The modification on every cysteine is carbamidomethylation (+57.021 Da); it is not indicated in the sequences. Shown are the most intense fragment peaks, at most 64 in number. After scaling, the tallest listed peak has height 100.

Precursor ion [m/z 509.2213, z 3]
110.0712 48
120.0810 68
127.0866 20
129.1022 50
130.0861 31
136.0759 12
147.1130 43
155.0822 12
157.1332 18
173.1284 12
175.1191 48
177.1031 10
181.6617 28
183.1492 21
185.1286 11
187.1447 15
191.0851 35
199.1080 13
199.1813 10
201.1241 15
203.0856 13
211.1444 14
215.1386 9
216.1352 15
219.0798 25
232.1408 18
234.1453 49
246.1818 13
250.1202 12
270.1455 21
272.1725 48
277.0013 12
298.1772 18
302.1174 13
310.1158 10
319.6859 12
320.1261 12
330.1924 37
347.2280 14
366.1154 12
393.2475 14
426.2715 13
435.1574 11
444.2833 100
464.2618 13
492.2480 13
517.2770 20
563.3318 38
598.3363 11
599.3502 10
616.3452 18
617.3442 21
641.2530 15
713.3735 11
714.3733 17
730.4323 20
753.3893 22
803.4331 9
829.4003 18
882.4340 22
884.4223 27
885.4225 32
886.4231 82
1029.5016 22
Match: M(ox)AM(ox)MFEDGHPLSK
Posterior probability: 80%
Could also be: M(ox)AMM(ox)FEDGHPLSK 10%; MAM(ox)M(ox)FEDGHPLSK 5%
The site of the modification is ambiguous.
Protein: Cell division protein SepF (sepF, P9WGJ5); Residues: 117-129; Protein's organism: Mycobacterium tuberculosis
Identified fragments for the first candidate: imm. H = 110.0712; imm. F = 120.0810; y(1)-18 = 129.1022; y(1)-17 = 130.0861; y(1) = 147.1130; b(2)-64 = 155.0822; a(2) = 191.0851; y(2)-18 = 216.1352; b(2) = 219.0798; y(2) = 234.1453; int. PLS = 298.1772; b(3)-64 = 302.1174; int. DGH = 310.1158; y(6)^2 = 319.6859; y(3) = 347.2280; b(3) = 366.1154; y(4)-18 = 426.2715; y(4) = 444.2833; y(5)-18 = 563.3318; y(7) = 753.3893; y(8) = 882.4340; y(9) = 1029.5016

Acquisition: Sample origin: Mycobacterium tuberculosis H37Rv. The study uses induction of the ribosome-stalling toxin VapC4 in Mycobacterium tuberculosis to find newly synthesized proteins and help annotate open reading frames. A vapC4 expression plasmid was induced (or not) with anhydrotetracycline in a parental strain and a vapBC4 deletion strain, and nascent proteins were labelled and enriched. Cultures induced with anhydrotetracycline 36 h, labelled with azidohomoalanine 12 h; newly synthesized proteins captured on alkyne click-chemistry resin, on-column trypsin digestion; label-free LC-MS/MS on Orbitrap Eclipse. Digestion: trypsin. Acquisition instrument: Orbitrap Eclipse.